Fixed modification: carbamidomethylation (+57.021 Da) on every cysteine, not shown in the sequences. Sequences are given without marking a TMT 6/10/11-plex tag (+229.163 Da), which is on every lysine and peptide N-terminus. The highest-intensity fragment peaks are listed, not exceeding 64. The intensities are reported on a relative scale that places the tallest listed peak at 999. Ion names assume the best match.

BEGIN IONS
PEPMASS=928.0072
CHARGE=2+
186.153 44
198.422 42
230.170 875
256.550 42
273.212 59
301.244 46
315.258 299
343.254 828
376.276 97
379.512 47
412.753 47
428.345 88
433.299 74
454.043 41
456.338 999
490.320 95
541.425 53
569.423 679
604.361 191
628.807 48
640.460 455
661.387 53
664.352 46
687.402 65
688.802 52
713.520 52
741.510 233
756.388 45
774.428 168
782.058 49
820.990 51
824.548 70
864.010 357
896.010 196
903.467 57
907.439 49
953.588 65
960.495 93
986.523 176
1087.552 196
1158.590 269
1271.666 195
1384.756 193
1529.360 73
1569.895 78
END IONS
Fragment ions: 376.276 is y1 +K; 433.299 is y2 +G; 490.320 is y3 +G; 604.361 is y4 +N; 343.254 is b1 +L; 456.338 is b2 +L; 569.423 is b3 +L; 640.460 is b4 +A; 741.510 is b5 +T; 687.402 is y5-CH4SO; 774.428 is y6-CH4SO; 824.548 is b6-CH4SO; 953.588 is b7-CH4SO; 315.258 is a1; 428.345 is a2; 541.425 is a3; 896.010 is parent-CH4SO 2+; 230.170 is whole tag
Candidate: LLLATM(ox)ESM(ox)NGGK (0.99)
Chemical formula: C73[13C]8H141N17[15N]2O25S2; Calculated monoisotopic mass: 1853.9997 Da; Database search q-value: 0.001; Source protein: Aldehyde dehydrogenase 1A1 (ALDH1A1, P00352); Position in protein: 101-113; Protein's organism: Homo sapiens; Measured neutral mass: 1854.000 Da

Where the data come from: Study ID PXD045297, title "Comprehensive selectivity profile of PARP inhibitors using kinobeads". Sample origin: Homo sapiens. Sample details: material: lysate mix of HEK293, K-562, HepG2 cells and placenta; method: kinobeads pull-down, TMT labelled. Protease for the digest: trypsin.